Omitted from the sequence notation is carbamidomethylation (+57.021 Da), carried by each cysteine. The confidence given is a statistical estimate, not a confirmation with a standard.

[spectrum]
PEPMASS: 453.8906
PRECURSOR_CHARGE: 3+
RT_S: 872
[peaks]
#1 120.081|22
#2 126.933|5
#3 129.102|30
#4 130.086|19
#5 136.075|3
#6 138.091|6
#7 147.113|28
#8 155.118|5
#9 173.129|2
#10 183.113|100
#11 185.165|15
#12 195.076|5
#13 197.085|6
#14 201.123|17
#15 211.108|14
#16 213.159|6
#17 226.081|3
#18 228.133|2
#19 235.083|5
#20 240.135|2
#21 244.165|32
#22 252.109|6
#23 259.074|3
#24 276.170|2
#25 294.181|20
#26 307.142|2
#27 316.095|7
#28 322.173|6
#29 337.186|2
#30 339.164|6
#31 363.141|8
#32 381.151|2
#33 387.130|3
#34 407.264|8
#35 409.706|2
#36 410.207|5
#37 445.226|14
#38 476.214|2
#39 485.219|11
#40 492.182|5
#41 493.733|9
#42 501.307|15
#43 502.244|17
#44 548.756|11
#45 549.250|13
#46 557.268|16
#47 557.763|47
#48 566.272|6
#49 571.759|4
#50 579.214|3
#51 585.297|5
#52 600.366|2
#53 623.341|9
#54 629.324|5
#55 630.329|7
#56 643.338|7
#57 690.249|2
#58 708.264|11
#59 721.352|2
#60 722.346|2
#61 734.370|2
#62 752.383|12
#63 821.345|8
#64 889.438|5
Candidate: EVQNHESELFK (prob. 99%)
Modified residues: none
Error: +2.4 ppm
Bonds covered: 8 of 10
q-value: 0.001
Precursor neutral mass: 1358.650 Da
Ion assignments: {"120.08": "immonium F", "129.10": "y1-H2O", "130.09": "y1-NH3", "147.11": "y1", "201.12": "a2", "211.11": "b2-H2O", "228.13": "internal VQ", "252.11": "internal NH", "276.17": "y2-H2O", "294.18": "y2", "339.16": "b3-H2O", "363.14": "internal NHE-H2O", "381.15": "internal NHE", "407.26": "y3", "445.23": "y7(2+)", "493.73": "y8-NH3(2+)", "502.24": "y8(2+)", "557.27": "y9-H2O(2+)", "557.76": "y9-NH3(2+)", "566.27": "y9(2+)", "623.34": "y5", "734.37": "y6-H2O", "752.38": "y6", "889.44": "y7"}

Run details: Digest: trypsin. Precursors were fragmented using HCD.